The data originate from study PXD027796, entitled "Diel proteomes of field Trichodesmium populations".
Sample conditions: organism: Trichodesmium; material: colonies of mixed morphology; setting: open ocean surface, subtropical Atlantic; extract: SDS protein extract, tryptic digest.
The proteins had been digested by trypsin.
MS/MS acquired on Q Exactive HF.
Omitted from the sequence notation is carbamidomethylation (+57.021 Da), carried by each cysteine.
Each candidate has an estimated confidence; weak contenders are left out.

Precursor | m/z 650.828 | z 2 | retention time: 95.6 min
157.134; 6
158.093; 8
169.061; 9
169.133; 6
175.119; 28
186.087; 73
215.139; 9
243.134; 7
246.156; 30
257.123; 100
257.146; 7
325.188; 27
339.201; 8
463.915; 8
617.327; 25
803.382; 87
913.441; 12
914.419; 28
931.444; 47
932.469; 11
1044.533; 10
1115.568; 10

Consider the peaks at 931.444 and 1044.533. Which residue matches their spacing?
The step is 113.089; leucine or isoleucine (L/I) has residue mass 113.084 and matches it.

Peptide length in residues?
12 residues long.

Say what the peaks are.
175.119 [y1 +R] | 246.156 [y2 +A] | 617.327 [y5 +LEE] | 803.382 [y7 +GE] | 931.444 [y8 +Q] | 1044.533 [y9 +L] | 1115.568 [y10 +A] | 186.087 [b2 +AN] | 257.123 [b3 +A] | 913.441 [y8-H2O] | 914.419 [y8-NH3] | 169.061 [b2-NH3] | 158.093 [a2] | 215.139 [internal EL-CO] | 243.134 [internal EL]

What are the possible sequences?
ANALQGELEEAR (high)

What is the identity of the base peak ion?
The peak at m/z 257.123 belongs to b3, i.e. the first 3 residues (ANA), charge 1+.

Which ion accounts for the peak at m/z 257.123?
m/z 257.123 is labelled b3, which refers to the first 3 residues (ANA), charge 1+.

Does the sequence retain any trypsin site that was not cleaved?
There are none.

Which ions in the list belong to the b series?
b2 and b3.